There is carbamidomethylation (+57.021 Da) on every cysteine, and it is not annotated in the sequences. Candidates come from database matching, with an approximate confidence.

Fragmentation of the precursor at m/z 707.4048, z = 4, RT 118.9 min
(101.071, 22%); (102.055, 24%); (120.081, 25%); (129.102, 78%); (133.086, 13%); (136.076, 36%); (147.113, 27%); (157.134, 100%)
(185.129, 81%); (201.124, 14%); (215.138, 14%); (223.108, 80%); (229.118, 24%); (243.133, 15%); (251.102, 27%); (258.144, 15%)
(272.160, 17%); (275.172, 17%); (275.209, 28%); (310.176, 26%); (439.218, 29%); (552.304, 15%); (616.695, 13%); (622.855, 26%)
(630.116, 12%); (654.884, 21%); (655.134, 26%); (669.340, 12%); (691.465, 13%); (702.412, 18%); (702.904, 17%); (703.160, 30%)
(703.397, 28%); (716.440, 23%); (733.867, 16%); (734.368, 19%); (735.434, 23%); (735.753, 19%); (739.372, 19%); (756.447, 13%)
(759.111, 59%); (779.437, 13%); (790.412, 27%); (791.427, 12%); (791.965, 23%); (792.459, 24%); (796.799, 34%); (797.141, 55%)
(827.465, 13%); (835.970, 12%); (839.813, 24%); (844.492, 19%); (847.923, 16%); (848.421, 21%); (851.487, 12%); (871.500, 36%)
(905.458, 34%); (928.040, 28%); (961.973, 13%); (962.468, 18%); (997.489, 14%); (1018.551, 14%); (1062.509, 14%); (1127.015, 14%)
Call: [-17.0265]-QVVELAVKEHKAEILALQQALKEQK 0.99
PTMs: cyclisation to pyroglutamate on the N-terminus
Monoisotopic mass: 2825.6015 Da
Protein match: Citron Rho-interacting kinase (CIT, O14578)
Position in protein: 1087-1111
Precursor neutral mass: 2825.590 Da
Fragment matches: 147.11 y1 +K; 275.17 y2 +Q; 716.44 y6; 844.49 y7 +Q; 756.45 y13^2; 791.97 y14^2 +A; 616.70 y16^3 +HK; 702.41 y18^3 +KE; 735.43 y19^3 +V; 759.11 y20^3 +A; 796.80 y21^3 +L; 839.81 y22^3 +E; 630.12 y22^4; 654.88 y23^4 +V; 310.18 b3 +[-17.0265]-QVV; 439.22 b4 +E; 552.30 b5 +L; 622.86 b11^2; 779.44 b14^2 +AEI; 835.97 b15^2 +L; 871.50 b16^2 +A; 928.04 b17^2 +L; 851.49 b23^3; 129.10 y1-H2O; 258.14 y2-NH3; 827.47 y7-NH3; 702.90 parent-H2O^4; 703.16 parent-NH3^4; 101.07 imm Q; 102.06 imm E; 655.13 y23^4+i

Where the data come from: The sample was sourced from Homo sapiens. Sample conditions: material: cultured breast cancer cells. Enzymatic digestion was performed using trypsin. How were the ions fragmented? By HCD.